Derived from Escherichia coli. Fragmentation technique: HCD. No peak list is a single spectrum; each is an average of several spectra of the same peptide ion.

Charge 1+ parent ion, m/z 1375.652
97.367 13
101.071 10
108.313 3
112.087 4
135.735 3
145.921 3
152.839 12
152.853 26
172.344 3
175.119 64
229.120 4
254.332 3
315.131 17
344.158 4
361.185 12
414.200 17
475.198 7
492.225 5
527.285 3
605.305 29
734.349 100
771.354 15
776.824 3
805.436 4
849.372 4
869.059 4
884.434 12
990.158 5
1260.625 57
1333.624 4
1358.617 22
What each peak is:
  175.12 y1 +R
  361.19 y3 +GE
  492.23 y4 +M
  605.31 y5 +L
  734.35 y6 +E
  849.37 y7 +D
  1260.63 y11
  315.13 b3 +DAQ
  414.20 b4 +V
  527.29 b5 +L
  771.35 b7 +DE
  884.43 b8 +L
  1358.62 prec-17
  229.12 internal LD
  101.07 immonium Q
  112.09 immonium R-17
Interpretation: DAQVLDELMGER
Confidence: 99%
Mods: none; Monoisotopic mass: 1374.6449 Da; Protein match: Polyribonucleotide nucleotidyltransferase (pnp, P05055); Location: 361-372; Taxon: Escherichia coli